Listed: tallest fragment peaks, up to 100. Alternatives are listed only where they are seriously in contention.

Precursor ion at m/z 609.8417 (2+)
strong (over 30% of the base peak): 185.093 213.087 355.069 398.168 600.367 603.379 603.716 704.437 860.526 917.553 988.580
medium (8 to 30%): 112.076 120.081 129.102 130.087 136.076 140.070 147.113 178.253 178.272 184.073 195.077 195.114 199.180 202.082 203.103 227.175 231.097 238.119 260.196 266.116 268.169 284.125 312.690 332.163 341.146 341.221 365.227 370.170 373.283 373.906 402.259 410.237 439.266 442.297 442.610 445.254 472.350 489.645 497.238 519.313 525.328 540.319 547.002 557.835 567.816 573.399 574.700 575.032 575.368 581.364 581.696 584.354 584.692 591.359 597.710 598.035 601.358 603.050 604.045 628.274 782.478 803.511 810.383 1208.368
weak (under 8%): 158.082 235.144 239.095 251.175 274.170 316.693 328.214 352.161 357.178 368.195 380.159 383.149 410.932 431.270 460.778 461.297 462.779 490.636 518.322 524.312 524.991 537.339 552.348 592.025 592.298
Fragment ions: 147.113 = y1 +K; 260.196 = y2 +I; 373.283 = y3 +L; 472.350 = y4 +V; 573.399 = y5 +T; 704.437 = y6 +M; 803.511 = y7 +V; 402.259 = y7^2; 860.526 = y8 +G; 917.553 = y9 +G; 988.580 = y10 +A; 231.097 = b2 +ET; 129.102 = y1-H2O; 130.087 = y1-NH3; 213.087 = b2-H2O; 284.125 = b3-H2O; 341.146 = b4-H2O; 398.168 = b5-H2O; 497.238 = b6-H2O; 628.274 = b7-H2O; 203.103 = a2; 332.163 = internal VMT
Top candidate: ETAGGVMTVLIK 99%
Chemical formula: C53H95N13O17S
Theoretical neutral mass: 1217.6690 Da
Bond coverage: 10 of 11
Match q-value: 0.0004
Organism: Homo sapiens
Precursor neutral mass: 1217.669 Da
Order taken from the database: E1-T2

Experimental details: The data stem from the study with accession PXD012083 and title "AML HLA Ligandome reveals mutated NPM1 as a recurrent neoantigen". Sampled organism(s): Homo sapiens. Conditions of this sample: clinical group: acute myeloid leukemia; extract: HLA-bound peptides (immunoprecipitation). These peptides were analyzed without prior protease digestion. Method used for fragmentation: HCD.